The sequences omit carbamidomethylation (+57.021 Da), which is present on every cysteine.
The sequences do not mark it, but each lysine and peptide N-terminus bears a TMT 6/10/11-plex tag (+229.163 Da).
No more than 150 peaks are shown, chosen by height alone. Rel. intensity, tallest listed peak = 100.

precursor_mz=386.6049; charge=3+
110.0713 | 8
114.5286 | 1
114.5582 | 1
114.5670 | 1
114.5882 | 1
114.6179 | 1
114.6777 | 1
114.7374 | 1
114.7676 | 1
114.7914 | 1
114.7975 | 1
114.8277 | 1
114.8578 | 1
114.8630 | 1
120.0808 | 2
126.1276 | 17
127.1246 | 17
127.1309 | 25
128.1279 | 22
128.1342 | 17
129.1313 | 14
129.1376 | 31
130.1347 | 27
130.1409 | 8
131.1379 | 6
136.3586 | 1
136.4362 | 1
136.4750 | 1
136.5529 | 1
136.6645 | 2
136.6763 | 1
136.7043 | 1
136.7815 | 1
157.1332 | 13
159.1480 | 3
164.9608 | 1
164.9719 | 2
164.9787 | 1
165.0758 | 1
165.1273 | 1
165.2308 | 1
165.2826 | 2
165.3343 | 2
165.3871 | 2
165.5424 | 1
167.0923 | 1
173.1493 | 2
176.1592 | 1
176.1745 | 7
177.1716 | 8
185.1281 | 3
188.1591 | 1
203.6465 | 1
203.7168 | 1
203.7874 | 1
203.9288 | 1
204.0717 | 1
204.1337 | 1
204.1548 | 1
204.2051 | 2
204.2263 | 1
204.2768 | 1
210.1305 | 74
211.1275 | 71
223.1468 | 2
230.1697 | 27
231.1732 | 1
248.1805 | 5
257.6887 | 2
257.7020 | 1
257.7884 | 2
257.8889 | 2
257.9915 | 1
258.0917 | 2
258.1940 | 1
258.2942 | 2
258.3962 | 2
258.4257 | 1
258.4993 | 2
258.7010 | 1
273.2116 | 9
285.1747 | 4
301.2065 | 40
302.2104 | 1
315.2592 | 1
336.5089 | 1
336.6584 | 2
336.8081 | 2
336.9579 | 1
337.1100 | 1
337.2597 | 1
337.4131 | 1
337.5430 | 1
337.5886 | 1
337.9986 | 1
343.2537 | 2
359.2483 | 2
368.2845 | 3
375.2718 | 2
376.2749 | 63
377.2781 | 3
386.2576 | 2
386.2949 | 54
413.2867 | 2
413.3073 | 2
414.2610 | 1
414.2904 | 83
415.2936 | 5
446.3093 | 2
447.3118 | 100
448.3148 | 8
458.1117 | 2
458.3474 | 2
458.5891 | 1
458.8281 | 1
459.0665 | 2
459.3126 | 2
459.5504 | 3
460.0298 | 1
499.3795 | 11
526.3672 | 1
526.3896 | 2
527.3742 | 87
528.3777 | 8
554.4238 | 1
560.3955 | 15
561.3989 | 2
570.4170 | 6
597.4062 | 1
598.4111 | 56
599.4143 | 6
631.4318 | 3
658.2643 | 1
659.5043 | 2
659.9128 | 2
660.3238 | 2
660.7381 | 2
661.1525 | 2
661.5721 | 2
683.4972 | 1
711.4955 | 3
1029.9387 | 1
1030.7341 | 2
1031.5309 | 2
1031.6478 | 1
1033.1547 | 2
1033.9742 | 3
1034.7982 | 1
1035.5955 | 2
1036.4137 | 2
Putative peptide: ALLALAK
Confidence: firm
Competing matches: n/a
Precursor error: -1.8 ppm
Bonds covered: 6 of 6
Observed mass: 1156.793 Da
Order not shown by the fragments: none
Marked peaks: y2 (447.3118); b3 (527.3742); b2 (414.2904); y1 (376.2749); b4 (598.4111); b1 (301.2065); reporter ion (129.1376); tag ion (230.1697); reporter ion (130.1347); reporter ion (127.1309); reporter ion (128.1279); reporter ion (126.1276); reporter ion (127.1246); reporter ion (128.1342); y3 (560.3955); reporter ion (129.1313); int. LA-CO (157.1332); a3 (499.3795); a1 (273.2116); y2 iso1 (448.3148); b3 iso1 (528.3777); reporter ion (130.1409); b4 iso1 (599.4143); reporter ion (131.1379); a4 (570.4170); b2 iso1 (415.2936); y4 (631.4318); b5 (711.4955); y1 iso1 (377.2781); int. LA (185.1281); y3 iso1 (561.3989); y1-NH3 (359.2483); tag ion iso1 (231.1732); b1 iso1 (302.2104); a5 (683.4972)

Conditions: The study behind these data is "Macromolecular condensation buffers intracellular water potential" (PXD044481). The sample derives from Mus musculus. Sample conditions: material: primary lung fibroblasts; tmt channels: control, hypoosmotic, hyperosmotic, low temperature, high temperature (duplicates) mixed in one run. enzyme=trypsin. Acquired on Q Exactive with HCD.